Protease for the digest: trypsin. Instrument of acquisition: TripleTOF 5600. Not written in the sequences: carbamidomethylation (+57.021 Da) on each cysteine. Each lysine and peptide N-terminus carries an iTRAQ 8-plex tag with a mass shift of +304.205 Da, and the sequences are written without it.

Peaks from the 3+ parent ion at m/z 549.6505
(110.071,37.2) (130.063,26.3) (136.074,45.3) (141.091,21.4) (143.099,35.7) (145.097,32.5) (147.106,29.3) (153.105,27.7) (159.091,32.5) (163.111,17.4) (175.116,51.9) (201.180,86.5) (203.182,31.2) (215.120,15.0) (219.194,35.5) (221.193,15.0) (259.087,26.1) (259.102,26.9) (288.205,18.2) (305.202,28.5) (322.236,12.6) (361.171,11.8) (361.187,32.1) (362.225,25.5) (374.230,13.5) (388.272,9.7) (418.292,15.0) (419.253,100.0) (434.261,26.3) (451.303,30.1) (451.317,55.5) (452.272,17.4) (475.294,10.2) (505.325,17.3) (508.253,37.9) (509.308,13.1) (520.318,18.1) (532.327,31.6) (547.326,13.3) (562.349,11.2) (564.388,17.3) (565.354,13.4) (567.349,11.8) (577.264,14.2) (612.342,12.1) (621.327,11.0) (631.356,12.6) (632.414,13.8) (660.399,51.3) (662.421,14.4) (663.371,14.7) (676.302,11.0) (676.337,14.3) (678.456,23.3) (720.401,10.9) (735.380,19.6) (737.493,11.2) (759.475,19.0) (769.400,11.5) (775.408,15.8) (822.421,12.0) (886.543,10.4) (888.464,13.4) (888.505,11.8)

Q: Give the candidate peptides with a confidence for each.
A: NIQVIVVTDGER, probability 0.99

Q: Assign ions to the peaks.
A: [(419.253, "b1"), (175.116, "y1"), (660.399, "b3"), (361.187, "y3"), (759.475, "b4"), (775.408, "y7"), (676.337, "y6"), (577.264, "y5"), (632.414, "a3"), (888.464, "y8")]

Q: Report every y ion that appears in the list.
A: y1, y3, y5, y6, y7 and y8.